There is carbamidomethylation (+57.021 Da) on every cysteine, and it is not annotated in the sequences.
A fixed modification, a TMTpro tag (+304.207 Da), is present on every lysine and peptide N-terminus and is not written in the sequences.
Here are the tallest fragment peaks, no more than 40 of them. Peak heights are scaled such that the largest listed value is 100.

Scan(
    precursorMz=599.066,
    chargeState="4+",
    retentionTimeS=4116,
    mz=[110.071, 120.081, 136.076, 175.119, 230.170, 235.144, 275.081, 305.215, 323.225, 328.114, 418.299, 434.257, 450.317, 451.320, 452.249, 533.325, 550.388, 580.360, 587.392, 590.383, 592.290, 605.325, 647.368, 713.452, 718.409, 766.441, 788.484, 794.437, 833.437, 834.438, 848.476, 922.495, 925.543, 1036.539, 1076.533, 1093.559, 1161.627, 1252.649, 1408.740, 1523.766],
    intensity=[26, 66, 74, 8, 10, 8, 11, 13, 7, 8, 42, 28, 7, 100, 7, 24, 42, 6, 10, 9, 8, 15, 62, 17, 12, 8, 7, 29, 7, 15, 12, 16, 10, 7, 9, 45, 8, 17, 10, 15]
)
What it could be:
* EVNFQNGIECGGAYVK [firm, 99%]
Modifications: only the fixed ones | Bond coverage: 10 of 15 | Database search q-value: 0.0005 | Taxon: Rattus norvegicus | Measured neutral mass: 2392.235 Da | Order not shown by the fragments: I8-A13
Marked peaks:
* 451.320 = y1
* 550.388 = y2
* 713.452 = y3
* 434.257 = b1
* 533.325 = b2
* 647.368 = b3
* 794.437 = b4
* 922.495 = b5
* 1036.539 = b6
* 1093.559 = b7
* 1076.533 = b7-NH3
* 766.441 = a4
* 275.081 = int CGG
* 120.081 = imm F
* 136.076 = imm Y
* 305.215 = intact tag

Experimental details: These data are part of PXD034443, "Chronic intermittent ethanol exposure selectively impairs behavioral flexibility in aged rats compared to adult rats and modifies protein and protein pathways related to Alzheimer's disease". Source organism: Rattus norvegicus. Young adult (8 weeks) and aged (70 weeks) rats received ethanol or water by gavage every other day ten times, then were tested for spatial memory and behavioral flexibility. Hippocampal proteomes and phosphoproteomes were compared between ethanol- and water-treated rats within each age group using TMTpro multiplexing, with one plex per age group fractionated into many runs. The sample: material: hippocampus; time: young adult (8 weeks old at start); tmt mix: ethanol gavage and water gavage rats; fraction: 24. enzyme=trypsin. Acquisition was done on Q Exactive HF.